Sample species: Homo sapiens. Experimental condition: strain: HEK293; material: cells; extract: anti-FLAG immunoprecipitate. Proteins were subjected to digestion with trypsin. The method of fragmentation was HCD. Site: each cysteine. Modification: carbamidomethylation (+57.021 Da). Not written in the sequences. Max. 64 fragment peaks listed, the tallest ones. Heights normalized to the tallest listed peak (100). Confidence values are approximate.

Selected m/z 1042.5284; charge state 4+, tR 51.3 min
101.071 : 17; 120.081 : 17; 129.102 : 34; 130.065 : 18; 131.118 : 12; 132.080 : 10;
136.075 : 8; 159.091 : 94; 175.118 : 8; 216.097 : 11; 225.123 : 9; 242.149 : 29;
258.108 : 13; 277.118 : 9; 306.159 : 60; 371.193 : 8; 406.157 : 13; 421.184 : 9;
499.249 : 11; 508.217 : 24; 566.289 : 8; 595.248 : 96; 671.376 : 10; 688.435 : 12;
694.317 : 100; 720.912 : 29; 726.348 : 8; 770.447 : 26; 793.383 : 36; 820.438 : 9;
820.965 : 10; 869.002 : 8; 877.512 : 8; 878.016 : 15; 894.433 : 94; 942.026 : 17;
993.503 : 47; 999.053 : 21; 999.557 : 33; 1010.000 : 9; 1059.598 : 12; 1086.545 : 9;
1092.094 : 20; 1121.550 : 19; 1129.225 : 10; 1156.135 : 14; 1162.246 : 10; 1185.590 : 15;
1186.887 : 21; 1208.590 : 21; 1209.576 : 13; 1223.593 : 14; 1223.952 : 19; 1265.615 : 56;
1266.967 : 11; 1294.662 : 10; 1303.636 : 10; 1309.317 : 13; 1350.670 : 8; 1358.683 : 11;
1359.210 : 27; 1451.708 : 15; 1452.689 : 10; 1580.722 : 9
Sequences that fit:
1) IKLYAVEKNPNAVVTLENWQFEEWGSQVTVVSSDMR, 99%
Modified residues: none
Calculated monoisotopic mass: 4166.0783 Da
Mass error: +1.5 ppm
Cleavages seen: 24 of 35
From protein: Protein arginine N-methyltransferase 5 (PRMT5, O14744)
Protein positions: 386-421
Precursor neutral mass: 4166.084 Da
Order not shown by the fragments: I1-K2, L3-V6, E7-A12, Q20-E22
Fragment matches: 101.071 -> Q immonium, 120.081 -> F immonium, 136.075 -> Y immonium, 159.091 -> W immonium, 175.118 -> y1, 216.097 -> internal-SQ, 277.118 -> internal-FE, 306.159 -> y2, 406.157 -> internal-FEE, 421.184 -> y3, 508.217 -> y4, 595.248 -> y5, 671.376 -> b12^2+, 688.435 -> b6, 694.317 -> y6, 720.912 -> b13^2+, 726.348 -> y13^2+, 770.447 -> b14^2+, 793.383 -> y7, 820.965 -> b15^2+, 869.002 -> b16-NH3^2+, 877.512 -> b16^2+, 878.016 -> b16^2+ 13C, 894.433 -> y8, 942.026 -> b17^2+, 993.503 -> y9, 999.053 -> b18^2+, 999.557 -> b18^2+ 13C, 1092.094 -> b19^2+, 1121.550 -> y10, 1208.590 -> y11, 1265.615 -> y12, 1309.317 -> y34^3+, 1580.722 -> y14